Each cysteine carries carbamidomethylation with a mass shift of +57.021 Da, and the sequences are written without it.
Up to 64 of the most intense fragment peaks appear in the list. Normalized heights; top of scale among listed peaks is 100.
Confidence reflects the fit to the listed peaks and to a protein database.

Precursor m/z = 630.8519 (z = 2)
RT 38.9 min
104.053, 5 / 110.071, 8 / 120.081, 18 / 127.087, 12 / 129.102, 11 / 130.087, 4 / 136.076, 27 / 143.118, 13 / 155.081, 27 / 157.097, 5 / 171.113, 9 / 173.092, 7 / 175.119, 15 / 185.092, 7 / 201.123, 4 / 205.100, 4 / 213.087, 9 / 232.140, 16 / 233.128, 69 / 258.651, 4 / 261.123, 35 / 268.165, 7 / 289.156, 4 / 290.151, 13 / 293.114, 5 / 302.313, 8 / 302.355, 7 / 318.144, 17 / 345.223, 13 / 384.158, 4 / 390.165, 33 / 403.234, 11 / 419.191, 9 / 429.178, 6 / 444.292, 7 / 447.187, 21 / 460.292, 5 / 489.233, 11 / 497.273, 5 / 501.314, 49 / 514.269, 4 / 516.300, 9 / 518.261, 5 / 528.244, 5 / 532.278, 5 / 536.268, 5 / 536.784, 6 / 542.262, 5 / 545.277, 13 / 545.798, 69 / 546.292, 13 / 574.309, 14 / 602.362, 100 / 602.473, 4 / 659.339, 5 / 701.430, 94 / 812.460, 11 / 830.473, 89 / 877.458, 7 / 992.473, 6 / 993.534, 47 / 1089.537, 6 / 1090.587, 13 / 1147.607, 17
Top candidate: IGPYEVTGVLGR
Estimated confidence: 99%
Calculated mass: 1259.6874 Da
Mass error: +1.5 ppm
Bond coverage: 11 of 11
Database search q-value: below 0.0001
Protein: non-specific serine/threonine protein kinase (QR46_3641, A0A132NQT4)
Residues: 6-17
Taxon: Giardia duodenalis
Precursor neutral mass: 1259.689 Da
Ions assigned:
602.362	y6
701.430	y7
830.473	y8
545.798	y10++
233.128	PY-CO internal
501.314	y5
993.534	y9
261.123	PY internal
390.165	PYE internal
136.076	Y immonium
155.081	GP internal
447.187	GPYE internal
318.144	GPY internal
1147.607	y11
232.140	y2
175.119	y1
574.309	y11++
345.223	y3
1090.587	y10
143.118	a2
127.087	GP-CO internal
129.102	GV-CO internal
489.233	PYEV internal
812.460	y8-H2O
171.113	b2
268.165	b3
444.292	y4
293.114	YE internal
659.339	b6
157.097	GV internal
542.262	b5-H2O
497.273	y9++
201.123	VT internal

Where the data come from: The sample under study is from Giardia duodenalis assemblage B. Protease for the digest: trypsin. Instrument used: Q Exactive HF. Fragmentation used: HCD.